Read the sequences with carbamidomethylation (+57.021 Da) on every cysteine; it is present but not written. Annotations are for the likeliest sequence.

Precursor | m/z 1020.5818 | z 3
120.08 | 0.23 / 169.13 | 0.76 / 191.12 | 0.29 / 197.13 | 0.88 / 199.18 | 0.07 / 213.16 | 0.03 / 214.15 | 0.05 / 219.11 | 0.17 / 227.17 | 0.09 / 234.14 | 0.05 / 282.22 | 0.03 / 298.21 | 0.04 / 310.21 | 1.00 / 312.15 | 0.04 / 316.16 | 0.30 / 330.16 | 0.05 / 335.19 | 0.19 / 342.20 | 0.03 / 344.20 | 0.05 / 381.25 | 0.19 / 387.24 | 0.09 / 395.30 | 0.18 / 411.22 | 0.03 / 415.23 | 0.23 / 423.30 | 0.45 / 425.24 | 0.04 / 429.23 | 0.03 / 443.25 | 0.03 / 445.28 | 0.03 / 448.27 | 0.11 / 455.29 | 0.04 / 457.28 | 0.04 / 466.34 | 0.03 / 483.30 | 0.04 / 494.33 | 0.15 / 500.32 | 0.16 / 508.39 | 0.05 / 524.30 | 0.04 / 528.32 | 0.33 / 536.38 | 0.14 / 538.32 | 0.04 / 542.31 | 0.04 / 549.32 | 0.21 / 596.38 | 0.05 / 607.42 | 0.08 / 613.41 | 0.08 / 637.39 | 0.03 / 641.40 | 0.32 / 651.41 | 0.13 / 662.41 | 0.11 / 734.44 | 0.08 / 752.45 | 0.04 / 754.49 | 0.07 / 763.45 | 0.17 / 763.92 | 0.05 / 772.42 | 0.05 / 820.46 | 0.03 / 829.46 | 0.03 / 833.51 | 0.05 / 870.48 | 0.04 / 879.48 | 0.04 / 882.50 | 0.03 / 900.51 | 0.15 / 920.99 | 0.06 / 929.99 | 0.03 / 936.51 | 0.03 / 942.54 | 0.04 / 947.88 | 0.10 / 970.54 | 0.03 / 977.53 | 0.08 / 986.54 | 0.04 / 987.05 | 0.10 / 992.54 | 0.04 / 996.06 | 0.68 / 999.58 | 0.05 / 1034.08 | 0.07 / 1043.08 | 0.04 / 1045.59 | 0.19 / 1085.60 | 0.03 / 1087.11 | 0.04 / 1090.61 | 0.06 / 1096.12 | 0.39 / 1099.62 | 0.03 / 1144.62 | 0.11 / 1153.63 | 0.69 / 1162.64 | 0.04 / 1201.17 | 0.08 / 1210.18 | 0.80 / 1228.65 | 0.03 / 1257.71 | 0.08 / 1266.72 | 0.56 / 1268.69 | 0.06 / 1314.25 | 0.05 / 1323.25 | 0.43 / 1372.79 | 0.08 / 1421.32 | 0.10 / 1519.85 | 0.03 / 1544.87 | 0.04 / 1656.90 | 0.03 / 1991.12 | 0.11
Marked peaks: 234.14 (y2 +SK); 335.19 (y3 +T); 448.27 (y4 +I); 549.32 (y5 +T); 662.41 (y6 +L); 763.45 (y7 +T); 900.51 (y8 +H); 999.58 (y9 +V); 1162.64 (y10 +Y); 1991.12 (y16); 996.06 (y16(2+)); 1045.59 (y17(2+) +V); 1096.12 (y18(2+) +T); 1153.63 (y19(2+) +D); 1210.18 (y20(2+) +L); 1266.72 (y21(2+) +L); 1323.25 (y22(2+) +L); 1372.79 (y23(2+) +V); 1421.32 (y24(2+) +P); 947.88 (y24(3+)); 219.11 (b2 +AF); 316.16 (b3 +P); 415.23 (b4 +V); 528.32 (b5 +L); 641.40 (b6 +L); 754.49 (b7 +L); 882.50 (y8-H2O); 1257.71 (y11-H2O); 987.05 (y16-H2O(2+)); 1087.11 (y18-H2O(2+)); 1201.17 (y20-H2O(2+)); 1314.25 (y22-H2O(2+)); 191.12 (a2); 387.24 (a4); 500.32 (a5); 613.41 (a6); 169.13 (int(PV-CO)); 197.13 (int(PV)); 199.18 (int(LL-CO)); 213.16 (int(VL)); 227.17 (int(LL)); 310.21 (int(PVL)); 312.15 (int(LDT-H2O)); 330.16 (int(LDT)); 342.20 (int(LLD)); 344.20 (int(FPV)); 423.30 (int(PVLL)); 429.23 (int(LDTV)); 443.25 (int(LLDT)); 455.29 (int(LLLD)); 457.28 (int(FPVL)); 536.38 (int(PVLLL)); 651.41 (int(PVLLLD)); 120.08 (imm. F)
Best hit: AFPVLLLDTVPWYLRLYVHTLTITSK
Probability: 99%
PTMs: none
Monoisotopic mass: 3058.7260 Da
Precursor error: -0.8 ppm
Intensity explained: 83%
Protein match: GPI-anchor transamidase component PIGT (PIGT, Q969N2)
Neutral mass: 3058.724 Da

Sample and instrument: The sample derives from Homo sapiens. enzyme=trypsin. Fragmented using HCD.